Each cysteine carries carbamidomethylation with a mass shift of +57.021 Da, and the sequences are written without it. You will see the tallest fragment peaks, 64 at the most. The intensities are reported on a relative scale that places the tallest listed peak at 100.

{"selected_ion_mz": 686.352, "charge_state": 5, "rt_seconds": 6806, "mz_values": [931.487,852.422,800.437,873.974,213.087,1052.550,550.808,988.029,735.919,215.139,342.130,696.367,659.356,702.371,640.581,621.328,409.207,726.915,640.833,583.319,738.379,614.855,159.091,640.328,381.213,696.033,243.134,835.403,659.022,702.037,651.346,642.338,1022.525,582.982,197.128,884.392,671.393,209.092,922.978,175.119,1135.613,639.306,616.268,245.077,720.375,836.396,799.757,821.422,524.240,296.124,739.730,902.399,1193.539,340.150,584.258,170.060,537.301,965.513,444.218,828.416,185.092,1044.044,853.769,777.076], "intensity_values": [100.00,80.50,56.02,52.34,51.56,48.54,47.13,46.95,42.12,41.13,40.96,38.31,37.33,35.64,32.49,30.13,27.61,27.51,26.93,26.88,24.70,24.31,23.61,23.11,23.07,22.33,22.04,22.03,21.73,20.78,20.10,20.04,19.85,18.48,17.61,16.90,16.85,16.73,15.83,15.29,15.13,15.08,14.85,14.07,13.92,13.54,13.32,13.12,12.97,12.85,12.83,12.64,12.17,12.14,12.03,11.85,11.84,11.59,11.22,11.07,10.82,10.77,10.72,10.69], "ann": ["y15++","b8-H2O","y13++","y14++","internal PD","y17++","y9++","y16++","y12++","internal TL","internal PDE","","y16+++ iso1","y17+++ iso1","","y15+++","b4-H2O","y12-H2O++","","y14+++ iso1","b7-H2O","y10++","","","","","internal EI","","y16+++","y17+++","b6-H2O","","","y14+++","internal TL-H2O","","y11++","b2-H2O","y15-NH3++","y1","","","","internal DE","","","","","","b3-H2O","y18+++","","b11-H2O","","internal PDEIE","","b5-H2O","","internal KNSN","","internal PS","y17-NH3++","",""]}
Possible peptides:
- EPSLKNSNPDEIEIDFET[+27.9949]LKPSTLRELER | 0.40
Observed mass: 3426.724 Da

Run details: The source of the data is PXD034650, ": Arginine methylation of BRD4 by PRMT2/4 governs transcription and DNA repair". Biological source: Homo sapiens. The sample: strain: HEK293T; material: Myc-BRD4 immunoprecipitate gel band; genotype: overexpression of Myc-BRD4. Protein cleavage by trypsin. Precursors were fragmented using HCD; instrument: Orbitrap Fusion Lumos.